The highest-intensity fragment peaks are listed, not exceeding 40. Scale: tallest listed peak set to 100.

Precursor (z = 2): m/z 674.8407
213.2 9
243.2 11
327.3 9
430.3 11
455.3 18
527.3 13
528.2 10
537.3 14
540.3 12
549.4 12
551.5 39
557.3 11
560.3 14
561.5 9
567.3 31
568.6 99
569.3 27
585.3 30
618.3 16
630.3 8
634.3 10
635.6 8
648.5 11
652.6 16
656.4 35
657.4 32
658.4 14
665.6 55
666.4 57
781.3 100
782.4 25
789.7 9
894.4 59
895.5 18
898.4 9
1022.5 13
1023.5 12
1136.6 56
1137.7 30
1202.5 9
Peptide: IVNQIDEENFK
How sure: firm
Modifications: none | Formula: C59H93N15O21 | Mass error: -0.1 ppm | Intensity explained: 50% | Backbone bonds with an ion: 8 of 10 | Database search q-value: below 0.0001 | Measured neutral mass: 1347.667 Da | Order not fixed by the main ion series: E8-F10
Labelled peaks: 537.3 = y4, 666.4 = y5, 781.3 = y6, 894.4 = y7, 1022.5 = y8, 1136.6 = y9, 618.3 = y10++, 213.2 = b2, 327.3 = b3, 455.3 = b4, 1202.5 = b10, 665.6 = precursor-H2O++, 782.4 = y6 13C, 895.5 = y7 13C, 1137.7 = y9 13C

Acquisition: The study covers Bathymodiolus thermophilus and Bathymodiolus azoricus. Conditions of this sample: material: gill tissue. Proteolysis: trypsin. MS2 resolution: low (0.5 m/z tolerance).